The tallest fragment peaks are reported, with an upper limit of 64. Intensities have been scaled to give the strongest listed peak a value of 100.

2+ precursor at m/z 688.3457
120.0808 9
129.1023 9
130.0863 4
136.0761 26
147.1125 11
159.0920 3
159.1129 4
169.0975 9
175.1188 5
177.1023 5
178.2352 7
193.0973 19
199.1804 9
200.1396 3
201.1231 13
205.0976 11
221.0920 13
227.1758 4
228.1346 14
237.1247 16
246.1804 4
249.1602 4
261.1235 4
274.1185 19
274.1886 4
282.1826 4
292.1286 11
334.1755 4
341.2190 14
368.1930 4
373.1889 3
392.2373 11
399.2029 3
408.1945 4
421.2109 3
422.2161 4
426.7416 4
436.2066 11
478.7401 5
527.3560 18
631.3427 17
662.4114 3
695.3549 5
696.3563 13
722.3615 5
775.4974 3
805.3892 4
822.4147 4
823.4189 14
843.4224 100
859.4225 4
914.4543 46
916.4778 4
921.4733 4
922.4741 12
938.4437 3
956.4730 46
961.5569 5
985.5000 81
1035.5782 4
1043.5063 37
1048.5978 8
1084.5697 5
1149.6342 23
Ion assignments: 843.4224: y7 | 985.5000: y9 | 914.4543: y8 | 274.1185: b3-H2O | 631.3427: y5 | 205.0976: b2 | 292.1286: b3 | 120.0808: F immonium | 169.0975: int. AP | 1084.5697: y10 | 175.1188: y1 | 177.1023: a2 | 274.1886: y2 | 334.1755: int. FSV | 422.2161: y7++ | 373.1889: b4-H2O
Plausible peptides: {"GFSVAAPDLDEVR": "very high"}
Modifications: none; Elemental formula: C60H94N16O21; Calculated monoisotopic mass: 1374.6779 Da; Precursor error: -0.8 ppm; Intensity explained: 43%; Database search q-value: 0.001; Organism: Trichoplusia ni; Observed mass: 1374.677 Da; Cleavage: one end was not made by the enzyme; Order taken from the database: G1-F2, P7-D8, L9-E11

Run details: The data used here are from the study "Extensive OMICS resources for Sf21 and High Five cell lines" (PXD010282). The study covers Spodoptera frugiperda and Trichoplusia ni. The sample: strain: High Five; material: cells; extract: tryptic peptides, high pH reversed-phase prefractionated; method: MaxQuant Andromeda peak list, HCD FTMS. Peptides were produced with trypsin as the protease. Where isotope peaks gave a fragment's charge, it was converted to its singly charged m/z.